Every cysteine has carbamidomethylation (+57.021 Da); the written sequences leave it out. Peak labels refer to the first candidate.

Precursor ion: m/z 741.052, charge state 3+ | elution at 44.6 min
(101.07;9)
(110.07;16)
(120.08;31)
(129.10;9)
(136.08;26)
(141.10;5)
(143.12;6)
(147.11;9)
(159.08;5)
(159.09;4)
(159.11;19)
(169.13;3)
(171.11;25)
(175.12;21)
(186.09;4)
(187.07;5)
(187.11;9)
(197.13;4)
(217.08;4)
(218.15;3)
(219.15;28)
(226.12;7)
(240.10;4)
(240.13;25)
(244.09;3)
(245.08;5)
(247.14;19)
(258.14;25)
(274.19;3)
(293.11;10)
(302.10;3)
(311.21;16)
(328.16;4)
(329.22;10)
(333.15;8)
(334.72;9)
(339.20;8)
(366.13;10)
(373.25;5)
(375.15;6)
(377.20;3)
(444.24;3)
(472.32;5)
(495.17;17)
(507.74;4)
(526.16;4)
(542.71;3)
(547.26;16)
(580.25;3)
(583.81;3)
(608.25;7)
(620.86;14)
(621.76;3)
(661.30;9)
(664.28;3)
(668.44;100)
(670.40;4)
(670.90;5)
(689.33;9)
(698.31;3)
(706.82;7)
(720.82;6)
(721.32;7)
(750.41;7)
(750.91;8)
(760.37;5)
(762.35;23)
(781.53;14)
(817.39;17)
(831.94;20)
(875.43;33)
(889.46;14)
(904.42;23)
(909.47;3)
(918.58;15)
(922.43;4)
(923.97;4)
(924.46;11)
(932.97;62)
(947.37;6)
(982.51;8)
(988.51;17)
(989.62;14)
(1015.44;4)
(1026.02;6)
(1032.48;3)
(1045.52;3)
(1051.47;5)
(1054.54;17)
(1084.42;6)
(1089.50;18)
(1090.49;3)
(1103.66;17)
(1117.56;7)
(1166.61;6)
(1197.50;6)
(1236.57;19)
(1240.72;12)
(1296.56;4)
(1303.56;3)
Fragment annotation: 110.07: immonium H | 136.08: immonium Y | 143.12: a2 | 159.11: int(SV-28) | 169.13: int(PV-28) | 171.11: b2 | 175.12: y1 | 186.09: int(NA) | 187.11: int(SV) | 197.13: int(PV) | 240.13: b3-18 | 258.14: b3 | 274.19: y2 | 334.72: y6^2 | 339.20: b4-18 | 366.13: int(SDY) | 373.25: y3 | 444.24: b5 | 472.32: y4 | 526.16: int(SDYC) | 608.25: b11-17^2 | 620.86: y11^2 | 668.44: y6 | 670.40: y12^2 | 670.90: y12^2 isotope | 720.82: b13^2 | 721.32: b13^2 isotope | 750.41: y13^2 | 750.91: y13^2 isotope | 781.53: y7 | 831.94: y14^2 | 889.46: y15^2 | 918.58: y8 | 923.97: y16-18^2 | 924.46: y16-17^2 | 932.97: y16^2 | 982.51: y17^2 | 989.62: y9 | 1026.02: y18^2 | 1045.52: y19-18^2 | 1054.54: y19^2 | 1103.66: y10 | 1240.72: y11 | 1303.56: b12
Peptide candidates:
* LGSVSDYCVHNAHIPVVVVR (confidence 0.99)
Modifications: only the fixed ones
Matched intensity: 55%
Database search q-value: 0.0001
Termini: one end was not made by the enzyme
Order taken from the database: P15-V16

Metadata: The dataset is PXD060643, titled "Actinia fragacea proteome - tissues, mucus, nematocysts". The specimen is from Actinia fragacea. Conditions of this sample: extract: SDT buffer protein extract, trypsin digest. Protein digestion was performed with trypsin. Acquisition: HCD on Q Exactive HF.